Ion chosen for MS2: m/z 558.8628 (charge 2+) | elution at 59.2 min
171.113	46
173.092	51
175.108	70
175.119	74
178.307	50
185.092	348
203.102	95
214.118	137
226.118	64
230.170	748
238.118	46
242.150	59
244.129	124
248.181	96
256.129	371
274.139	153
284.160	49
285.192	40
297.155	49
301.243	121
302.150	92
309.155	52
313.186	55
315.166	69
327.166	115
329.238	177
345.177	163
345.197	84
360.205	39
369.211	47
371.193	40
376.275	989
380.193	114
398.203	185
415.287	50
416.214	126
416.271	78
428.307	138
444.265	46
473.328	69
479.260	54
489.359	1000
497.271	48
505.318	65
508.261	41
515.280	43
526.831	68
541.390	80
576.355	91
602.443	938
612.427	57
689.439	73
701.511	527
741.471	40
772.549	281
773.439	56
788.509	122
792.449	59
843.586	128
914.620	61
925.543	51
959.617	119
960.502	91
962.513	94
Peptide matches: {"TTAAAVILK(+229.16)": "very strong"}
Formula: C48[13C]4H94N11[15N]O14
Organism: Mus musculus
Observed mass: 1115.711 Da
Fragment annotation: {"AV internal": 171.113, "TA internal": 173.092, "a2": 175.108, "b2-H2O": 185.092, "b2": 203.102, "AAA internal": 214.118, "TAA-H2O internal": 226.118, "whole tag": 230.170, "AAV internal": 242.150, "TAA internal": 244.129, "b3-H2O": 256.129, "b3": 274.139, "AAAV internal": 313.186, "TAAA internal": 315.166, "b4-H2O": 327.166, "b4": 345.177, "y1": 376.275, "b5-H2O": 398.203, "b5": 416.214, "y2": 489.359, "b6-H2O": 497.271, "b6": 515.280, "y3": 602.443, "y4": 701.511, "y5": 772.549, "y6": 843.586, "y7": 914.620}

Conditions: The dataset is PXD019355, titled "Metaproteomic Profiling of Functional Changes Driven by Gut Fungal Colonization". Source species: Mus musculus. The sample: material: jejunal tissue. The digesting enzyme was trypsin. Spectra were acquired by HCD fragmentation; the instrument was Orbitrap Fusion Lumos.